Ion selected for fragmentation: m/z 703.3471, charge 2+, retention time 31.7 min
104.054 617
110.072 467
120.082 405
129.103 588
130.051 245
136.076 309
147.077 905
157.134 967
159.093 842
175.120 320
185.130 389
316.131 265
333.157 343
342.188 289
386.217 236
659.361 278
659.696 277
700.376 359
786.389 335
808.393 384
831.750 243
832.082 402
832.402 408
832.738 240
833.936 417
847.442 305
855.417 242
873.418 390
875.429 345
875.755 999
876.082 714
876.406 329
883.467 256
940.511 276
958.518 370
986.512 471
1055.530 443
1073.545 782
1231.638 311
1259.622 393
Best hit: RVSGEWASLSWQ
Probability: 90%
Also possible: none
Mods: none | Chemical formula: C63H92N18O19 | Explained intensity: 35% | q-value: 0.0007 | Protein: Ribosomal protein L11 methyltransferase (prmA, A0A4P6HHA0) | Residues: 275-286 | Observed mass: 1404.680 Da
What each peak is: 147.077 (y1), 333.157 (y2), 786.389 (b7), 873.418 (b8), 986.512 (b9), 1073.545 (b10), 1259.622 (b11), 130.051 (y1-NH3), 316.131 (y2-NH3), 855.417 (b8-H2O), 1055.530 (b10-H2O), 958.518 (a9), 159.093 (imm(W))

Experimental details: Digestion protease: trypsin. The mass spectrometer used was Orbitrap Exploris 480, with HCD as the fragmentation method.